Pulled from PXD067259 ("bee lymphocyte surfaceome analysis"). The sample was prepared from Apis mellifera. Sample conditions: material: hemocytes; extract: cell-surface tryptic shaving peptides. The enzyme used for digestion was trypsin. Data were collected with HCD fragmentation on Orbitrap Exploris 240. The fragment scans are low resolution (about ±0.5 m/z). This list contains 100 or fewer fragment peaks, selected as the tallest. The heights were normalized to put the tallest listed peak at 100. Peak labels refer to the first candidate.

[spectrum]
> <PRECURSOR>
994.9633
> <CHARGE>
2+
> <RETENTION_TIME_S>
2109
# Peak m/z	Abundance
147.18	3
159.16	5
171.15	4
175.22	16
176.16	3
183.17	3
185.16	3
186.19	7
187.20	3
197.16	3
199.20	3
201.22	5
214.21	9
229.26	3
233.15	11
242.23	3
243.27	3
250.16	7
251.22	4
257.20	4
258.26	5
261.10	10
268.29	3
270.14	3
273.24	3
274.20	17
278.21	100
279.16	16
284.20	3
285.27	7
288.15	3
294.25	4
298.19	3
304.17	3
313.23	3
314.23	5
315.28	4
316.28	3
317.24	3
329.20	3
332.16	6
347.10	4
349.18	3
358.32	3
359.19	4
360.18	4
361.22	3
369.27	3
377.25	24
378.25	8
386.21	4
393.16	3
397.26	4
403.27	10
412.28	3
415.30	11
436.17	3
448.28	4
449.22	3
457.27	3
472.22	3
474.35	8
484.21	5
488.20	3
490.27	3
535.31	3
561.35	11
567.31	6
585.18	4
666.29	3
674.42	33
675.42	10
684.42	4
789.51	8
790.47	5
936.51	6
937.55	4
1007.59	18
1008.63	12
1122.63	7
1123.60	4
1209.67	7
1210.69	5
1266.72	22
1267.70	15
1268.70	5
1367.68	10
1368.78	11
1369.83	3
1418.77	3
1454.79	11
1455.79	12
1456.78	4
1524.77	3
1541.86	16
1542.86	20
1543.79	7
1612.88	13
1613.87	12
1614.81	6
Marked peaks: y1 (175.22), y2 (274.20), y3 (403.27), y4 (474.35), y5 (561.35), y6 (674.42), y7 (789.51), y8 (936.51), y9 (1007.59), y10 (1122.63), y11 (1209.67), y12 (1266.72), y13 (1367.68), y13 2+ (684.42), y14 (1454.79), y15 (1541.86), y16 (1612.88), b2 (278.21), b3 (377.25), b4 (448.28), b5 (535.31), y2-NH3 (257.20), y3-NH3 (386.21), y4-NH3 (457.27), y15-NH3 (1524.77), b2-NH3 (261.10), b3-H2O (359.19), a2 (250.16), a3 (349.18), b3 isotope (378.25), y6 isotope (675.42), y7 isotope (790.47), y8 isotope (937.55), y9 isotope (1008.63), y10 isotope (1123.60), y11 isotope (1210.69), y12 isotope (1267.70), y14 isotope (1455.79), y16 isotope (1613.87)
Peptide: YNVASSTGSDAFDLSAEVR 0.99
Chemical formula: C84H129N23O33
Calculated monoisotopic mass: 1987.9123 Da
Source protein: TEP1-F (LOC408926, A0A7M7GV35)
Protein positions: 1368-1386
Residues the ladder does not order: Y1-N2